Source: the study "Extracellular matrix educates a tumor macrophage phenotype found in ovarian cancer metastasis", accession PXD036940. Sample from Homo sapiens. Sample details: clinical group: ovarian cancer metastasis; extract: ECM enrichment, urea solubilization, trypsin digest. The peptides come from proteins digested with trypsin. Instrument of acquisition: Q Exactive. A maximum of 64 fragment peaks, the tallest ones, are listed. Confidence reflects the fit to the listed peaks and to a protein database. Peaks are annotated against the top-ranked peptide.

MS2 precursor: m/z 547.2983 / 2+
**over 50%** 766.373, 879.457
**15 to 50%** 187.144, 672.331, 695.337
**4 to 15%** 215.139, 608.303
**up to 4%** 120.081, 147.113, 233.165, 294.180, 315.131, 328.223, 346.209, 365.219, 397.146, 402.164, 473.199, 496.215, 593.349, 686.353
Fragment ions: 147.113: y1, 294.180: y2, 365.219: y3, 608.303: y5, 695.337: y6, 766.373: y7, 879.457: y8, 215.139: b2, 328.223: b3, 187.144: a2, 315.131: NEA internal, 402.164: ASNE internal, 120.081: immonium F
Best match: TLLASNEAFK - secure
PTMs: none
Molecular formula: C49H80N12O16
Intensity explained: 85%
Backbone bonds with an ion: 7 of 9
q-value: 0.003
Protein match: B-cell receptor-associated protein 31 (BCAP31, P51572)
Protein positions: 128-137
Taxon: Homo sapiens
Observed mass: 1092.582 Da
Cleavage: one end was not made by the enzyme